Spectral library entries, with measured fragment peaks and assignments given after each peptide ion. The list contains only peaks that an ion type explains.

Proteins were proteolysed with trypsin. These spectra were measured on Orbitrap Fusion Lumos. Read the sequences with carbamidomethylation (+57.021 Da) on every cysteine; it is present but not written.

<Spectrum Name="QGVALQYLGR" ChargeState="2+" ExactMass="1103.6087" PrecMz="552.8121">
<mass>101.071 136.076 158.092 168.077 169.060 175.119 186.087 232.140 242.149 267.145 268.128 285.155 338.182 339.165 345.224 452.250 508.288 619.319 636.344 749.429 820.466 912.499 919.536 976.555</mass>
<height>8 15 6 22 5 20 17 16 5 9 33 24 9 34 15 9 52 19 88 57 100 11 30 21</height>
<ann>"a1+" "imm. Y" "a2+" "b2-H2O+" "b2-NH3+" "y1+" "b2+" "y2+" "int. LQ" "b3-H2O+" "b3-NH3+" "b3+" "b4-H2O+" "b4-NH3+" "y3+" "b5-NH3+" "y4+" "y5-NH3+" "y5+" "y6+" "y7+" "b9-H2O+" "y8+" "y9+"</ann>
</Spectrum>
Confidence: 99%

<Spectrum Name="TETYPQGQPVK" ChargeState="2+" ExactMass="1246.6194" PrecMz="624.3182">
<mass>129.102 130.086 136.075 147.113 169.133 197.128 203.102 213.086 226.118 231.097 237.123 265.117 283.140 314.134 332.144 343.233 411.198 454.269 477.197 528.312 607.319 639.348 656.372 736.403 753.424 916.486 1017.534</mass>
<height>5 3 3 6 2 2 25 3 6 33 10 2 1 24 18 15 16 1 4 9 4 2 3 3 100 18 24</height>
<ann>"y1-H2O+" "y1-NH3+" "imm. Y" "y1+" "int. PV-CO" "int. PV" "a2+" "b2-H2O+" "int. PQ" "b2+" "int. TY-CO" "int. TY" "int. PQG" "b3-H2O+" "b3+" "y3+" "int. PQGQ" "y4-NH3+" "b4-H2O+" "y5+" "int. PQGQPV" "y6-NH3+" "y6+" "y7-NH3+" "y7+" "y8+" "y9+"</ann>
</Spectrum>
Confidence: 99%

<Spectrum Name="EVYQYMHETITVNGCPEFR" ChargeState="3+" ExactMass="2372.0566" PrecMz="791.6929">
<mass>110.071 133.043 136.076 175.119 201.123 211.107 227.102 229.118 267.108 269.105 292.129 305.159 322.187 332.101 374.171 391.197 432.166 455.192 502.227 531.255 548.282 561.213 665.292 708.311 765.333 862.350 879.376 933.389 951.395 961.421 978.443 1079.492 1163.479 1181.493 1192.569 1276.574 1293.614 1377.611 1422.674 1559.729 2144.955</mass>
<height>5 5 30 10 45 5 5 12 7 4 21 4 25 4 10 5 5 6 7 15 54 5 7 13 51 18 100 4 6 8 28 22 21 17 7 11 11 14 4 6 5</height>
<ann>"imm. H" "imm. C(cam)" "imm. Y" "y1+" "a2+" "b2-H2O+" "int. PE" "b2+" "int. HE" "int. MH" "int. YQ" "y2-NH3+" "y2+" "int. NGC" "b3-H2O+" "int. VYQ" "int. YMH" "int. YQY" "b4-H2O+" "y4-NH3+" "y4+" "int. YMHE" "b5-H2O+" "y5+" "y6+" "y7-NH3+" "y7+" "b7-H2O+" "b7+" "y8-NH3+" "y8+" "y9+" "b9-H2O+" "b9+" "y10+" "b10-H2O+" "y11+" "b11-H2O+" "y12+" "y13+" "y17+"</ann>
</Spectrum>
Confidence: 99%